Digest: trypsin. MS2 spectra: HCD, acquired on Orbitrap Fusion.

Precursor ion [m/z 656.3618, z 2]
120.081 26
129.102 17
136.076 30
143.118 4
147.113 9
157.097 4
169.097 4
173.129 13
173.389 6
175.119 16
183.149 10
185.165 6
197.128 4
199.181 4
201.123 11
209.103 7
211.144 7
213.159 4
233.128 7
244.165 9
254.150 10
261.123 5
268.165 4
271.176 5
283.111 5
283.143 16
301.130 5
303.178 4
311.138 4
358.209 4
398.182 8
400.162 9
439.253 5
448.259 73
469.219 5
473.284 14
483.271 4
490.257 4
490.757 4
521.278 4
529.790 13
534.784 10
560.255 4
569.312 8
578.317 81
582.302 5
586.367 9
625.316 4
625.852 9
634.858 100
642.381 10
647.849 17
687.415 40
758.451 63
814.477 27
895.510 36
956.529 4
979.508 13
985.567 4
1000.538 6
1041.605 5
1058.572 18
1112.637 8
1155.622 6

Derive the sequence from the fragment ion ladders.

The 2+ precursor ion, m/z 656.3618, has neutral mass 1310.709 Da.

Starting from water plus a proton (19.018), the y series reads from the C-terminus:
y1 175.119: +156.101 = R
y2 303.178: +128.059 = Q
y4 473.284: +170.106 = a gap (could be A + V, or G + L/I, in either order)
y5 586.367: +113.083 = L/I
y6 687.415: +101.048 = T
y7 758.451: +71.036 = A
y8 895.510: +137.059 = H
y9 1058.572: +163.062 = Y
y10 1155.622: +97.050 = P
MH+ - last y ion: 156.09 = a gap (could be R, or G + V, in either order)

b series, N-terminal end first, starting from the mass of a proton (1.007):
b 157.097: +156.090 = a gap (could be R, or G + V, in either order)
b 254.150: +97.053 = P

Partial sequence: (156.090 Da)PYHATL(170.106 Da)QR. L is written for L/I.

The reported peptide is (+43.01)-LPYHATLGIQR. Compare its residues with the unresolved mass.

Gap 156.090 -> (+43.01)-L (156.090)
Gap 170.106 -> GI (170.106)
Total: 1310.710 Da calculated, 1310.709 Da from the precursor.

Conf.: 85%
Labelled peaks:
ion	m/z
y10^2+	578.317
y8^2+	448.259
y7	758.451
y6	687.415
y8	895.510
Imm-Y	136.076
y9	1058.572
a1	129.102
parent-NH3^2+	647.849
y1	175.119
y4	473.284
y9^2+	529.790
b2	254.150
y5	586.367
PYH internal	398.182
b10^2+	569.312
HA internal	209.103
PY-CO internal	233.128
y10	1155.622
PY internal	261.123
PYHA internal	469.219
y8-H2O^2+	439.253
YH internal	301.130
b1	157.097
y2	303.178
y9-NH3^2+	521.278